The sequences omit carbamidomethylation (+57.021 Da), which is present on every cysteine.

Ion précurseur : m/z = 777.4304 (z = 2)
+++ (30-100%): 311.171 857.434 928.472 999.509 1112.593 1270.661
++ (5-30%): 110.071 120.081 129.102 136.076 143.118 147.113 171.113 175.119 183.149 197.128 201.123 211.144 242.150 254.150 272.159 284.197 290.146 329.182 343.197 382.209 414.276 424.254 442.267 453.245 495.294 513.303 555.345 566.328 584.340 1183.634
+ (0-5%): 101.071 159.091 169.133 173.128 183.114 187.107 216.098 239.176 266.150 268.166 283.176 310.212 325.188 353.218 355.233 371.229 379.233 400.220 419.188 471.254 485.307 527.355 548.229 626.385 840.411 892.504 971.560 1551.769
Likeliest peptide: GLISALAAPVLEEDR
Posterior probability: 0.99
Modifications: none; Error: +0.1 ppm; From protein: Apolipoprotein Bb, tandem duplicate 1 isoform X1 (apobb.1, A0A8M2B7H0); Location: 142-156; Species: Danio rerio; Measured neutral mass: 1552.846 Da
Explained peaks: {"a2": 143.118, "PV-CO internal": 169.133, "b2": 171.113, "IS-CO internal": 173.128, "y1": 175.119, "IS-H2O internal": 183.114, "PV internal": 197.128, "IS internal": 201.123, "ISA-H2O internal": 254.150, "APV internal": 268.166, "ISA internal": 272.159, "b3": 284.197, "y2": 290.146, "PVL internal": 310.212, "SALA internal": 343.197, "b4-H2O": 353.218, "b4": 371.229, "y3": 419.188, "b5-H2O": 424.254, "b5": 442.267, "a6": 527.355, "y4": 548.229, "b6": 555.345, "b7": 626.385, "y7-NH3": 840.411, "y7": 857.434, "y8": 928.472, "y9": 999.509, "y10": 1112.593, "y11": 1183.634, "y12": 1270.661}

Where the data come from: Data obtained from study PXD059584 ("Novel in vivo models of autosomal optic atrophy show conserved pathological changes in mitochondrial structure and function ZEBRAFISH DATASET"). The sample analysed here came from Danio rerio. Sample conditions: material: larval heads. Proteolytic enzyme: trypsin. Spectra were acquired on Q Exactive. Fragments with a clear isotope pattern were recalculated as singly charged ions.